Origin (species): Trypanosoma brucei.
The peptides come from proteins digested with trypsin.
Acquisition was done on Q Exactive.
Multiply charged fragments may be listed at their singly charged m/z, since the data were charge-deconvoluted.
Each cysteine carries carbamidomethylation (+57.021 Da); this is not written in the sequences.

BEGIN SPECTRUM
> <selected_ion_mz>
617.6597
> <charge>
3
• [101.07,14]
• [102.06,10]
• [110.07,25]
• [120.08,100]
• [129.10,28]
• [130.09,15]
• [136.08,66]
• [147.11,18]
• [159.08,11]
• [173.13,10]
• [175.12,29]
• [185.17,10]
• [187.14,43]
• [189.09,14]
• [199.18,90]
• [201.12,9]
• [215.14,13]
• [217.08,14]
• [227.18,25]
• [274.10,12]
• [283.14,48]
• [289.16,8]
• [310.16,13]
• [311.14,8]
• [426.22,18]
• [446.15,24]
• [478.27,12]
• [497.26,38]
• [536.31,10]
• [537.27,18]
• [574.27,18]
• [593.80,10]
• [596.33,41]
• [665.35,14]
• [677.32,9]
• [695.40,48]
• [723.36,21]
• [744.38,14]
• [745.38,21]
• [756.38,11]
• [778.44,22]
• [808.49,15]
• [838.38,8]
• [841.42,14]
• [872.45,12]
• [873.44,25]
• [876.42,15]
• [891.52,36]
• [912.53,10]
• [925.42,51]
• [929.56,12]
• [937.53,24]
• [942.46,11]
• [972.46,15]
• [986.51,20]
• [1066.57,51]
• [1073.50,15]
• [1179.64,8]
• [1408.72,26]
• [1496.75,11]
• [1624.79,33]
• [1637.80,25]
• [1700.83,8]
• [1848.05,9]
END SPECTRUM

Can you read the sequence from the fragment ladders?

The precursor ion (m/z 617.6597, charge 3+) has a neutral mass of 1849.957 Da.

Beginning at water plus a proton (19.018), read the y ions from the C-terminus:
y1 175.12: +156.10 = R
y2 289.16: +114.04 = N
y3 426.22: +137.06 = H
y4 497.26: +71.04 = A
y5 596.33: +99.07 = V
y6 695.40: +99.07 = V
y7 808.49: +113.09 = L/I
y8 937.53: +129.04 = E
y9 1066.57: +129.04 = E
y10 1179.64: +113.07 = L/I
y12 1408.72: +229.08 = tentatively D + N, order unknown
y14 1624.79: +216.07 = tentatively D + T, or E + S, order unknown
Subtracting the last y ion from MH+: 226.17 = a mass that would fit L/I + L/I

The steps fix (226.17 Da)(216.07 Da)(229.08 Da)LEELVVAHNR, where a mass stands for residues that they leave open. L = Leu or Ile.

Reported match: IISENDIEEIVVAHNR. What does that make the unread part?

226.17 = II (calculated 226.168)
216.07 = SE (calculated 216.075)
229.08 = ND (calculated 229.070)
The whole peptide comes to 1849.953 Da, against 1849.957 measured.

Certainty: very high, 99%
Interpreted peaks:
102.06  immonium E
110.07  immonium H
175.12  y1
199.18  a2
227.18  b2
289.16  y2
426.22  y3
446.15  internal SEND
497.26  y4
596.33  y5
695.40  y6
808.49  y7
937.53  y8
1066.57  y9
1179.64  y10
1408.72  y12
1624.79  y14